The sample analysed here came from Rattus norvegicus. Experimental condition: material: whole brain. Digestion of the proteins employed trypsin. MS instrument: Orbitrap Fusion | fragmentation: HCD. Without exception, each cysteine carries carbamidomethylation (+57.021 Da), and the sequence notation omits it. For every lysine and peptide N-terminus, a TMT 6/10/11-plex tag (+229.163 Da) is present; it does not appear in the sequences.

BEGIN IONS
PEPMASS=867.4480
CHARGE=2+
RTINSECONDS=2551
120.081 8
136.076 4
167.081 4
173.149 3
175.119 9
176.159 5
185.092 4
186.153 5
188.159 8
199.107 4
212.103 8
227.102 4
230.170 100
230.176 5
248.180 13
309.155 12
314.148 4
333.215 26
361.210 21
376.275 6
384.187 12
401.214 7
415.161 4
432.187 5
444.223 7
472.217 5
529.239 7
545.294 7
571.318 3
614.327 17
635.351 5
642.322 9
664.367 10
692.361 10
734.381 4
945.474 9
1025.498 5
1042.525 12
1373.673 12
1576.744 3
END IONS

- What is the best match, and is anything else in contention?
  MPSFPPNYGLPER
ID confidence: 99%
Other candidates: none

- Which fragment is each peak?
  - 120.081: F immonium
- 136.076: Y immonium
- 175.119: y1+
- 230.170: tag ion
- 309.155: int PPN
- 333.215: a1+
- 361.210: b1+
- 384.187: y3-NH3+
- 401.214: y3+
- 432.187: int PNYG
- 472.217: int PPNY
- 529.239: int PPNYG
- 545.294: b3+
- 571.318: y5+
- 642.322: int PPNYGL
- 664.367: a4+
- 692.361: b4+
- 734.381: y6+
- 945.474: y8+
- 1025.498: y9-NH3+
- 1042.525: y9+
- 1373.673: y12+

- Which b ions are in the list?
  b1, b3 and b4.

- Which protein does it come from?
  NADH dehydrogenase [ubiquinone] 1 beta subcomplex subunit 7 (Ndufb7, D3ZLT1), residues 22 to 34.

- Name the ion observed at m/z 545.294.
  m/z 545.294 is labelled b3+, which refers to the first 3 residues (MPS), charge 1+.

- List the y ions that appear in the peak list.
  y1, y3, y5, y6, y8, y9 and y12.